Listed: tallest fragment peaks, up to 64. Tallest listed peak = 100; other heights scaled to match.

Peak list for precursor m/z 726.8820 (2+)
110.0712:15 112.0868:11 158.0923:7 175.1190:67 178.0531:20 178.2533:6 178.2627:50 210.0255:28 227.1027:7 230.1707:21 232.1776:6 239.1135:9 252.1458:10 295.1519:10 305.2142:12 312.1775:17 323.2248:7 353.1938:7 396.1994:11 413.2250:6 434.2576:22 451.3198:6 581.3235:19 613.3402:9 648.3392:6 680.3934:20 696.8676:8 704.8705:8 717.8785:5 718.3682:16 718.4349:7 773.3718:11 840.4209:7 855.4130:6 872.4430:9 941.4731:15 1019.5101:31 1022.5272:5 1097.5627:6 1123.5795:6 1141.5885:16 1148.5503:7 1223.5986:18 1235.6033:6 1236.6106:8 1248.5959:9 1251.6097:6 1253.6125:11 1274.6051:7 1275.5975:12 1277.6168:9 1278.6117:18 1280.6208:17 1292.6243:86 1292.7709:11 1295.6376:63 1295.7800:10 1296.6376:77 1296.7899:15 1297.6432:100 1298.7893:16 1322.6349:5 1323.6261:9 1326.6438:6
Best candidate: [+304.2071]-EFVC[+57.0215]TVTHR (99%)
Mods: a TMTpro tag on the N-terminus and carbamidomethylation on C4
Formula: C57[13C]7H102N16[15N]2O18S
Calculated monoisotopic mass: 1451.7516 Da
Bonds covered: 8 of 8
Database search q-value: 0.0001
Order not shown by the fragments: none
Peaks accounted for:
  175.12 y1
  1019.51 y8
  434.26 b1
  680.39 b3
  581.32 b2
  312.18 y2
  718.37 p-NH3^2+
  1141.59 b7
  110.07 imm H
  941.47 b5
  305.21 whole tag
  773.37 y6
  396.20 y3-NH3
  112.09 imm R-NH3
  295.15 y2-NH3
  872.44 y7
  613.34 y5
  840.42 b4
  158.09 y1-NH3
  1123.58 b7-H2O
  855.41 y7-NH3
  413.23 y3
  1022.53 b6-H2O
  717.88 p-H2O^2+

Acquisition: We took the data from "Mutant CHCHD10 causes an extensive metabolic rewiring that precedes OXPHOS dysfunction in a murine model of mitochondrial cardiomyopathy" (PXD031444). Taxonomy: Mus musculus. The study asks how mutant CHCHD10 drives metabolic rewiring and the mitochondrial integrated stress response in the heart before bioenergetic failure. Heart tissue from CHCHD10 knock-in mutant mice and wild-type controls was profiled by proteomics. Experimental condition: material: heart. Proteolytic enzyme: trypsin. Mass spectrometer: Orbitrap Fusion Lumos. Fragmentation method: HCD.